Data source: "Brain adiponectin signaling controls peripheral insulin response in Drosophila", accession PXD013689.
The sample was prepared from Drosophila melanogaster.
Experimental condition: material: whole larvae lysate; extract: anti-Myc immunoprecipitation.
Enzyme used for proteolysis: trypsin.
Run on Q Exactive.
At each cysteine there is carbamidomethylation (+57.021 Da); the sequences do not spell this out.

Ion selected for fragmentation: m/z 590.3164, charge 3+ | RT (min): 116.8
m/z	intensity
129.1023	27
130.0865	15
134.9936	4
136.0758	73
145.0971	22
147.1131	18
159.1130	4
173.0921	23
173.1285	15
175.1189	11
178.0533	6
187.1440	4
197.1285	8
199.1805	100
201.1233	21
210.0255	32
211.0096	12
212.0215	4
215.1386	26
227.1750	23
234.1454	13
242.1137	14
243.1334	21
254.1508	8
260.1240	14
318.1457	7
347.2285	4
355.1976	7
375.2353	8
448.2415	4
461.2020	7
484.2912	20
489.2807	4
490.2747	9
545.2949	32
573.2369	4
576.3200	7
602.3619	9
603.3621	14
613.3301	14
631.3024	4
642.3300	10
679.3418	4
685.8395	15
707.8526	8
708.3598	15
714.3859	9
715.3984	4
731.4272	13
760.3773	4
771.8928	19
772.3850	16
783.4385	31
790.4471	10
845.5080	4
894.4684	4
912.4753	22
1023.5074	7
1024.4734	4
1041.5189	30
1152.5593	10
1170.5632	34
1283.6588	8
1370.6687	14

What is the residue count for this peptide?
Peptide length = 16 residues.

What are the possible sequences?
LITASLEEEGLEHLSK (0.99)

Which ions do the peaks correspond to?
a_2: 199.1805
y_10: 1170.5632
y_7: 783.4385
y_9: 1041.5189
y_1-H2O: 129.1023
int. IT: 215.1386
b_2: 227.1750
int. TA: 173.0921
int. TA-CO: 145.0971
y_8: 912.4753
int. LE: 243.1334
int. SL: 201.1233
y_4: 484.2912
y_14(2+): 771.8928
y_1: 147.1131
y_1-NH3: 130.0865
int. SL-CO: 173.1285
y_12(2+): 685.8395
int. TAS-H2O: 242.1137
y_12: 1370.6687
int. TAS: 260.1240
y_5: 613.3301
y_2: 234.1454
y_11(2+): 642.3300
y_10-H2O: 1152.5593
y_11: 1283.6588
int. IT-H2O: 197.1285
y_9-H2O: 1023.5074
y_6-NH3(2+): 355.1976
y_8-H2O: 894.4684
y_3: 347.2285
int. IT-CO: 187.1440

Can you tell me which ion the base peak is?
At m/z 199.1805 the ion is a_2, which denotes the first 2 residues (LI), charge 1+, minus CO.

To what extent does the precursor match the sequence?
The error is +1.1 ppm, given a calculated m/z of 590.3158.

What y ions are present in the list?
y1, y2, y3, y4, y5, y7, y8, y9, y10, y11, y12 and y14.